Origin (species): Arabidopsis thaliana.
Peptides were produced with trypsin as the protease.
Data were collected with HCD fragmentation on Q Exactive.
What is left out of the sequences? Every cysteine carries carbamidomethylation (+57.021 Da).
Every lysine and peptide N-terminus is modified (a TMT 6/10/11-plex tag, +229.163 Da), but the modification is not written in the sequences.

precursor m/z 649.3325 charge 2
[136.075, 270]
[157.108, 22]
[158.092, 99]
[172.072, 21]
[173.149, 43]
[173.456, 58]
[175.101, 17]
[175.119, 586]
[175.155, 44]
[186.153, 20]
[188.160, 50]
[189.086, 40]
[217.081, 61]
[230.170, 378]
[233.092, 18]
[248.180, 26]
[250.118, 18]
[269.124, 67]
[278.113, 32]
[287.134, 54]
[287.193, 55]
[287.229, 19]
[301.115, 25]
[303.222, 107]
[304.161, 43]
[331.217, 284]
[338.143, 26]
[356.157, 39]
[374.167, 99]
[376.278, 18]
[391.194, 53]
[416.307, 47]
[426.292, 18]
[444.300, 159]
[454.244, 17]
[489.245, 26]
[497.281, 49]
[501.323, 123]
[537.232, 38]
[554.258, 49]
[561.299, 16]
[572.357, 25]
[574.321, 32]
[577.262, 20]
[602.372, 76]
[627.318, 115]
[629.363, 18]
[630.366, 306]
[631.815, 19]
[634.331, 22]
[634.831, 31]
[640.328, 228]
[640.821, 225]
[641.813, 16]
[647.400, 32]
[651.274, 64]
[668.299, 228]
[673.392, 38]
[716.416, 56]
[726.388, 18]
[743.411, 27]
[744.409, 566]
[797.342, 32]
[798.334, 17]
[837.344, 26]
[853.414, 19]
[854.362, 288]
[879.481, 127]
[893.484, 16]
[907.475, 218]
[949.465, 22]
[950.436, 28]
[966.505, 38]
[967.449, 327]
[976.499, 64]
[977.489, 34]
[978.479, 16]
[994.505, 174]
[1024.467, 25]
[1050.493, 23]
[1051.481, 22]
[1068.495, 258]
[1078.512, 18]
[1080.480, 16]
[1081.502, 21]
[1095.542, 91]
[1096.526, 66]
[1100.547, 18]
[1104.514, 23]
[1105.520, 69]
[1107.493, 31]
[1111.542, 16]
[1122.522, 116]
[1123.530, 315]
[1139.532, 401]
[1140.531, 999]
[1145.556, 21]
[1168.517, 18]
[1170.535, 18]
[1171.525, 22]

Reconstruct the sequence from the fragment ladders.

With a charge of 2+, the precursor at m/z 649.3325 amounts to 1296.650 Da as a neutral molecule.

Take water plus a proton (19.018) as the start and read the y series from the C-terminus:
y1 175.119: +156.101 = R
y2 304.161: +129.042 = E
y3 391.194: +87.033 = S
y4 554.258: +163.064 = Y
y5 668.299: +114.041 = N
y6 797.342: +129.043 = E
y7 854.362: +57.020 = G
y8 967.449: +113.087 = L/I
Subtracting the last y ion from MH+: 330.21 = T with the terminal +229.16

The b series goes from the N-terminus, and its starting value is a proton (1.007):
b1 331.217: +330.210 = T with the terminal +229.16
b2 444.300: +113.083 = L/I
b3 501.323: +57.023 = G
b4 630.366: +129.043 = E
b5 744.409: +114.043 = N
b6 907.475: +163.066 = Y
b7 994.505: +87.030 = S
What is left from the last b ion to MH+ less water: 285.14 = a gap, perhaps E + R, or V + W

Calculated mass 1296.651 Da; matched peptide TLGENYSER. The mass differences alone cannot distinguish L from I.

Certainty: 99%
Interpreted peaks: 175.119 (y1) | 304.161 (y2) | 391.194 (y3) | 554.258 (y4) | 668.299 (y5) | 797.342 (y6) | 854.362 (y7) | 967.449 (y8) | 331.217 (b1) | 444.300 (b2) | 501.323 (b3) | 630.366 (b4) | 744.409 (b5) | 907.475 (b6) | 994.505 (b7) | 157.108 (y1-H2O) | 158.092 (y1-NH3) | 287.134 (y2-NH3) | 374.167 (y3-NH3) | 537.232 (y4-NH3) | 651.274 (y5-NH3) | 837.344 (y7-NH3) | 426.292 (b2-H2O) | 976.499 (b7-H2O) | 303.222 (a1) | 416.307 (a2) | 602.372 (a4) | 716.416 (a5) | 879.481 (a6) | 966.505 (a7) | 640.328 (p-H2O 2+) | 640.821 (p-NH3 2+) | 189.086 (internal SE-CO) | 217.081 (internal SE) | 250.118 (internal NY-CO) | 278.113 (internal NY) | 301.115 (internal GEN) | 136.075 (Y immonium) | 230.170 (tag ion)